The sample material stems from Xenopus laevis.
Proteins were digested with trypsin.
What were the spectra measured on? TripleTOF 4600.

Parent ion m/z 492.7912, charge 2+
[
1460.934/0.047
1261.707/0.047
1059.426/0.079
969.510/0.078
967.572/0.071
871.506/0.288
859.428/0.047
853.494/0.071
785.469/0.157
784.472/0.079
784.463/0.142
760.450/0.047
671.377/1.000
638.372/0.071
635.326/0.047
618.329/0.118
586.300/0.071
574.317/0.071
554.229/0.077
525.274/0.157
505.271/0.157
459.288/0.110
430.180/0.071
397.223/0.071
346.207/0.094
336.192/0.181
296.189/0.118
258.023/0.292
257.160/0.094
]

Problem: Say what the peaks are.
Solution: 346.21 (y3+ +AQK) | 459.29 (y4+ +I) | 574.32 (y5+ +D) | 671.38 (y6+ +P) | 336.19 (y6++) | 784.46 (y7+ +L) | 257.16 (y2-H2O+) | 853.49 (y8-H2O+)

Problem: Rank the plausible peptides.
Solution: {"ISLPDIAQK": "99%"}

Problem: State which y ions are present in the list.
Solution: y3, y4, y5, y6 and y7.

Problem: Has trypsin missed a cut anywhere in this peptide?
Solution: No site was missed.

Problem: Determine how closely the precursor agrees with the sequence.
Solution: Using the theoretical m/z of 492.7898, one obtains an error of +2.7 ppm.

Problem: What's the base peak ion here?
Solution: The ion y6+ accounts for m/z 671.377: the last 6 residues (PDIAQK), charge 1+.